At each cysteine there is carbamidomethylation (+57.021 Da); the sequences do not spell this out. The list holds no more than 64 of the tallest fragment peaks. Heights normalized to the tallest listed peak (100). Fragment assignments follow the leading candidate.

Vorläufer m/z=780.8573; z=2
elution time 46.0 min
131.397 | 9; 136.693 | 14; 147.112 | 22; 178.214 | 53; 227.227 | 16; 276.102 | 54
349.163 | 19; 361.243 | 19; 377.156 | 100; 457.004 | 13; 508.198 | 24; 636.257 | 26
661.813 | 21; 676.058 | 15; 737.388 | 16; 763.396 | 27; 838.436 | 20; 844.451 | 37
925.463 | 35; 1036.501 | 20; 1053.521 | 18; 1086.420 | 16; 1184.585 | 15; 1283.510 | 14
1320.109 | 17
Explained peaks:
- y1 +K, 147.112
- y3 +TI, 361.243
- y6 +FDN, 737.388
- y7 +T, 838.436
- y8 +S, 925.463
- y9 +Q, 1053.521
- y10 +M, 1184.585
- b3 +[-17.0265]-QQH, 377.156
- b4 +M, 508.198
- b5 +Q, 636.257
- b9, 1086.420
- y9-NH3, 1036.501
- b11-H2O, 1283.510
- a3, 349.163
Top hit: [-17.0265]-QQHMQSTFDNTIK (prob. 0.99)
Modified residues: cyclisation to pyroglutamate on the N-terminus
Molecular formula: C66H101N19O23S
Mass error: -2.4 ppm
Backbone bonds with an ion: 8 of 12
Protein: UDP-glucuronosyltransferase 3A2 (UGT3A2, Q3SY77)
Species: Homo sapiens

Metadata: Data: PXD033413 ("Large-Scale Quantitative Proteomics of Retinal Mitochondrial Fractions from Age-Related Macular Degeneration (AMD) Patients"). The sample material stems from Homo sapiens. Sample conditions: material: retinal pigment epithelium, organelle-enriched fraction; clinical group: early AMD (Minnesota Grading System stage 2). The proteins were cleaved with trypsin. Measured on Orbitrap Fusion Lumos.